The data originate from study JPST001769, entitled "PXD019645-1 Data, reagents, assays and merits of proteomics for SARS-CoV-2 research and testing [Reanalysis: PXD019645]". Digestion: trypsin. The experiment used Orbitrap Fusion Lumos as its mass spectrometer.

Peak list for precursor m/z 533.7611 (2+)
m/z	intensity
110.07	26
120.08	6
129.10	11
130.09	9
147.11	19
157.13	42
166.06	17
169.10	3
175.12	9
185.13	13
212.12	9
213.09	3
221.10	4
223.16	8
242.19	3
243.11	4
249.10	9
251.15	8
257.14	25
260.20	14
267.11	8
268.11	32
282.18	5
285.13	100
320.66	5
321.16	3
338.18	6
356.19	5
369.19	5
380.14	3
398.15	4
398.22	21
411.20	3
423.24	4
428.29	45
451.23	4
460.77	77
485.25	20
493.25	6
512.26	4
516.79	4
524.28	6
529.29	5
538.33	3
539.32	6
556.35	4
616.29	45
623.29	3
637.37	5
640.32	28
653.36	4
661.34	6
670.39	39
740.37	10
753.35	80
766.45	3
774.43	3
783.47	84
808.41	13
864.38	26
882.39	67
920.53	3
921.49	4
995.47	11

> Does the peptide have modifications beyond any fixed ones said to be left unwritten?
No, none to report.

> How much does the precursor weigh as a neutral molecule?
1065.508 Da, calculated as (m/z − 1.00728) × 2.

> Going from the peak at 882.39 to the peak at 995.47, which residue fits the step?
The residue mass of leucine or isoleucine (L/I) is 113.08, which matches the gap of 113.08.

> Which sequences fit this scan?
AIEHMFYR
P(correct): 99%

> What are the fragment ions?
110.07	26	H immonium
120.08	6	F immonium
129.10	11	n/a
130.09	9	n/a
147.11	19	n/a
157.13	42	a2
166.06	17	n/a
169.10	3	n/a
175.12	9	y1
185.13	13	b2
212.12	9	n/a
213.09	3	n/a
221.10	4	n/a
223.16	8	n/a
242.19	3	n/a
243.11	4	n/a
249.10	9	n/a
251.15	8	n/a
257.14	25	n/a
260.20	14	n/a
267.11	8	n/a
268.11	32	n/a
282.18	5	n/a
285.13	100	n/a
320.66	5	n/a
321.16	3	y2-NH3
338.18	6	y2
356.19	5	n/a
369.19	5	n/a
380.14	3	EHM-H2O internal
398.15	4	EHM internal
398.22	21	n/a
411.20	3	n/a
423.24	4	n/a
428.29	45	n/a
451.23	4	b4
460.77	77	n/a
485.25	20	y3
493.25	6	n/a
512.26	4	n/a
516.79	4	n/a
524.28	6	n/a
529.29	5	n/a
538.33	3	n/a
539.32	6	n/a
556.35	4	n/a
616.29	45	y4
623.29	3	n/a
637.37	5	n/a
640.32	28	n/a
653.36	4	n/a
661.34	6	n/a
670.39	39	n/a
740.37	10	n/a
753.35	80	y5
766.45	3	n/a
774.43	3	n/a
783.47	84	n/a
808.41	13	n/a
864.38	26	y6-H2O
882.39	67	y6
920.53	3	n/a
921.49	4	n/a
995.47	11	y7
Looks chimeric with: FHINQPALK (2+), giving y1 147.11, y2 260.20, b2 285.13, b3 398.22, y4 428.29, b4 512.26, y5 556.35, b5 640.32, y6 670.39, y7 783.47, b7 808.41, y8 920.53, b8 921.49